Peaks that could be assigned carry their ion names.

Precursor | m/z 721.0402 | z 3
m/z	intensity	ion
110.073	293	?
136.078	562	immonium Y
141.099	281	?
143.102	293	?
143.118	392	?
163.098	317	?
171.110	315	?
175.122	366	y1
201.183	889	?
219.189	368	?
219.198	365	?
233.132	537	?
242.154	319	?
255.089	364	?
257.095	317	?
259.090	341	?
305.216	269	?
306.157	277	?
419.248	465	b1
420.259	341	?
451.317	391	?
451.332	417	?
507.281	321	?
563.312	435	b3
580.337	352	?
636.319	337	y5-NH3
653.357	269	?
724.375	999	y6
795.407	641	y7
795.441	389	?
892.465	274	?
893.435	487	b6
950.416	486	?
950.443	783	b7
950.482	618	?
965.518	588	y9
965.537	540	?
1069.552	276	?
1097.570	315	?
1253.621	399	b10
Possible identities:
#1 (+304.21)-NSGQSDGFVGIAAPYFAR (very strong)
Modified residues: an iTRAQ 8-plex tag on the N-terminus
Monoisotopic mass: 2160.0907 Da
Precursor error: +3.7 ppm
Order taken from the database: S2-G3, Q4-D6, F8-V9, A13-A17

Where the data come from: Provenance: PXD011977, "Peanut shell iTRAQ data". organism=Arachis hypogaea. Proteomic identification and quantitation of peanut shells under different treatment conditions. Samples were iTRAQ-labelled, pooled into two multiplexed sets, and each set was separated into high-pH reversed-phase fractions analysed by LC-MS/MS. The peptides result from digestion with trypsin. Recorded on TripleTOF 5600.